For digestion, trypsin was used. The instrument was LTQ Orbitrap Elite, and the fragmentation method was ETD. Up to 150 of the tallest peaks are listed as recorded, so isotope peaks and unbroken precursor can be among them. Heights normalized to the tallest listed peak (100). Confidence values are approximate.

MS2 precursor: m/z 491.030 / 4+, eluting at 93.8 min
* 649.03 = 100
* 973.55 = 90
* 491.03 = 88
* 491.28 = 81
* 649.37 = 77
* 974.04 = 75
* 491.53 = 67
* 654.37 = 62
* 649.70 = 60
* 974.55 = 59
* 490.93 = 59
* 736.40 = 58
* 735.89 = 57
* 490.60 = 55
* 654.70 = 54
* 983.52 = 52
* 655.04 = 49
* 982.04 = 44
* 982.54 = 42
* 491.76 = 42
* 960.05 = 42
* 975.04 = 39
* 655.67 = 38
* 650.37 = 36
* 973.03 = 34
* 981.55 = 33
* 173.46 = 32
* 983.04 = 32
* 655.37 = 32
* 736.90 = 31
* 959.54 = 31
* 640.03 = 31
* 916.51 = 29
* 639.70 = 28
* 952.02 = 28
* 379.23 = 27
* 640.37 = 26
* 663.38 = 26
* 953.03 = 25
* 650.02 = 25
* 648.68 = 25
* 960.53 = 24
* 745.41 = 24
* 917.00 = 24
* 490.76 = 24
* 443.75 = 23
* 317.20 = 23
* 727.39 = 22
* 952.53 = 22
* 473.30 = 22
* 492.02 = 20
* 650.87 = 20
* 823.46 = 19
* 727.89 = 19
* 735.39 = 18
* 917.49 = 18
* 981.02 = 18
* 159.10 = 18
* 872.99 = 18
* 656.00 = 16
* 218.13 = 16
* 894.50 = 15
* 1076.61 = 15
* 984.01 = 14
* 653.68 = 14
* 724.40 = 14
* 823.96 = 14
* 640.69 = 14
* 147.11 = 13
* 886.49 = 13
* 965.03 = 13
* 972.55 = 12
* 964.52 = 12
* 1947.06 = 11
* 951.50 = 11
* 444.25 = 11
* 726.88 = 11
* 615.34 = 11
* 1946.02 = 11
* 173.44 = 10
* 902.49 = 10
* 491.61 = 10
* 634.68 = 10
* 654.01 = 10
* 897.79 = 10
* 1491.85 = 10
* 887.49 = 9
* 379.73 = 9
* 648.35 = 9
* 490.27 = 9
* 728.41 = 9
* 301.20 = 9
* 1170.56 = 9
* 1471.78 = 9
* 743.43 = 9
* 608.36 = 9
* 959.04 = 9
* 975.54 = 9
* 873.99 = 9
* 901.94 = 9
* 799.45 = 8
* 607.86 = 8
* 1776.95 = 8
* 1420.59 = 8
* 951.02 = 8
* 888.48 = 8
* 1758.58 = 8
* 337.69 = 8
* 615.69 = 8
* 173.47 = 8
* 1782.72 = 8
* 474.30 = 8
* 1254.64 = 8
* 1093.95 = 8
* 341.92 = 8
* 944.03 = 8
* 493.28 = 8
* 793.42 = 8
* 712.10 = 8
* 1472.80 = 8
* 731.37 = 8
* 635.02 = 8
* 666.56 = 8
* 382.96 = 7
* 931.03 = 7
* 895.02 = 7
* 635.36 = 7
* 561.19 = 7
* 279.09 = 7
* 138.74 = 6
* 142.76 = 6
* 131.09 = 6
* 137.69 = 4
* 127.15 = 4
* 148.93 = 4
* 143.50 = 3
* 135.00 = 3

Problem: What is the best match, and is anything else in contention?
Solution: TFVQGLTVGREVANRVSK
Chance of being right: 99%

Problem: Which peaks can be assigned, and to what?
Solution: 491.03 (precursor(4+)); 491.28 (precursor(4+)+i); 491.53 (precursor(4+)+2i); 654.37 (precursor(3+)); 916.51 (c17(2+)); 379.23 (z7(2+)); 663.38 (c6); 745.41 (c14(2+)); 917.00 (c17(2+)+i); 443.75 (z8(2+)); 317.20 (z3); 473.30 (z4); 823.46 (c15(2+)); 159.10 (z3(2+)); 872.99 (c16(2+)); 218.13 (z2); 1076.61 (c10); 823.96 (c15(2+)+i); 147.11 (y1); 886.49 (z8); 444.25 (z8(2+)+i); 615.34 (z17(3+)); 887.49 (z8+H); 379.73 (z7(2+)+i); 799.45 (z15(2+)); 474.30 (z4+H); 493.28 (c4); 131.09 (z1)